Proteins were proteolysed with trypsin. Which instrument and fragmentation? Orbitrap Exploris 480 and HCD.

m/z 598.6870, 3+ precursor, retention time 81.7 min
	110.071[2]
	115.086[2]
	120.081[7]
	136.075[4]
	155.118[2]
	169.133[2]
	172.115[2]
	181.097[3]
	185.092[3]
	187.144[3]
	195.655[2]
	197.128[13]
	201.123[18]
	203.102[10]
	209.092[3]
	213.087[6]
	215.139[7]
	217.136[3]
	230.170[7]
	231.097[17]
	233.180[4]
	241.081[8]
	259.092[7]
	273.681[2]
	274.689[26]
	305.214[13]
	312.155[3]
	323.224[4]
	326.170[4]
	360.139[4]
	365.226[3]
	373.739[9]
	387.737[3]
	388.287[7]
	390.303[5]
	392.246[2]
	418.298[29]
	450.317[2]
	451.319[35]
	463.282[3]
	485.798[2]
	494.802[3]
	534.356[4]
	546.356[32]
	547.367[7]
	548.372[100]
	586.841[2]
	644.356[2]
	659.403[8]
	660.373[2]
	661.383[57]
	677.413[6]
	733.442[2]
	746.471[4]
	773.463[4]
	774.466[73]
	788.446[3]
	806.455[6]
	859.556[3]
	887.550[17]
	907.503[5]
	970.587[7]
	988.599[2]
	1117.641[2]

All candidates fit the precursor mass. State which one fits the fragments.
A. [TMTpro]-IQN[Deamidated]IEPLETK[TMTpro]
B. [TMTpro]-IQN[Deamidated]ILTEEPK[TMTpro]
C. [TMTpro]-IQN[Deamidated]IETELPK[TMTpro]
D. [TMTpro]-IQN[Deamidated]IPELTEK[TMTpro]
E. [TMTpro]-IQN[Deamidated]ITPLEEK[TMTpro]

Option B. Matches (b and y ions) = 5 for A, 13 for B, 7 for C, 5 for D and 5 for E.

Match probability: 99%
Peak assignments: 548.372 -> y2; 774.466 -> b4; 661.383 -> b3; 451.319 -> y1; 546.356 -> b2; 418.298 -> b1; 274.689 -> y2²⁺; 887.550 -> b5; 231.097 -> internal TE; 305.214 -> whole tag; 197.128 -> internal LT-H2O; 203.102 -> internal TE-CO; 659.403 -> y3-H2O; 241.081 -> internal EE-H2O; 259.092 -> internal EE; 215.139 -> internal LT; 970.587 -> b6-H2O; 677.413 -> y3; 806.455 -> y4; 213.087 -> internal TE-H2O; 390.303 -> a1; 907.503 -> y5; 360.139 -> internal TEE; 746.471 -> a4; 187.144 -> internal LT-CO; 859.556 -> a5; 788.446 -> y4-H2O; 1117.641 -> b7; 988.599 -> b6; 644.356 -> b3-NH3